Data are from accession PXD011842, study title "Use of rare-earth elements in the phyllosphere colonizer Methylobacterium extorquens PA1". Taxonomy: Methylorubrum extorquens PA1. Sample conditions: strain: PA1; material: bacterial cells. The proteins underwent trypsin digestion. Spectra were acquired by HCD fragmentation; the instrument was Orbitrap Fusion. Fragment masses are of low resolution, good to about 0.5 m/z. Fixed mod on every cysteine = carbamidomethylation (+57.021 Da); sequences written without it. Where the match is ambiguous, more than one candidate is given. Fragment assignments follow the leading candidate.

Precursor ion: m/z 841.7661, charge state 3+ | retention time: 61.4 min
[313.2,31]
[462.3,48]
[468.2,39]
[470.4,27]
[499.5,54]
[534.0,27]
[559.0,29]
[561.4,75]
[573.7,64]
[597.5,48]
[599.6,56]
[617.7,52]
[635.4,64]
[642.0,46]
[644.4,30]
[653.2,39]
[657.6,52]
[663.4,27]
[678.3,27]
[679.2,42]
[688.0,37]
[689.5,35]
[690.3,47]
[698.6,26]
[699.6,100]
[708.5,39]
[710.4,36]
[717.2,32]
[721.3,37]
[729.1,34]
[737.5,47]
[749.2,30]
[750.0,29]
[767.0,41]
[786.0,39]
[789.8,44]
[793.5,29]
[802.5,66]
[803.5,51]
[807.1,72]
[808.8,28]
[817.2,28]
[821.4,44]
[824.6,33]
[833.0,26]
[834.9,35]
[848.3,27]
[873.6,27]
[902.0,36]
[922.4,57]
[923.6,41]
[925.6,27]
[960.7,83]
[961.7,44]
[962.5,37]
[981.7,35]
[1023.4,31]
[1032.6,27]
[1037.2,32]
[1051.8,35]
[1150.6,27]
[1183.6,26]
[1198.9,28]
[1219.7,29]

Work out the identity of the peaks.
{"561.4": "y5", "689.5": "y6 +Q", "802.5": "y7 +L", "873.6": "y8 +A", "960.7": "y9 +S", "1219.7": "y12 +STA", "663.4": "b5", "617.7": "b11^2", "653.2": "b12^2 +A", "817.2": "b16-H2O^2"}

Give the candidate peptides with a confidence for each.
YRTELANLNASASTASALQSEVAR
Probability correct: 99%

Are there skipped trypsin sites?
missed=1; after R2.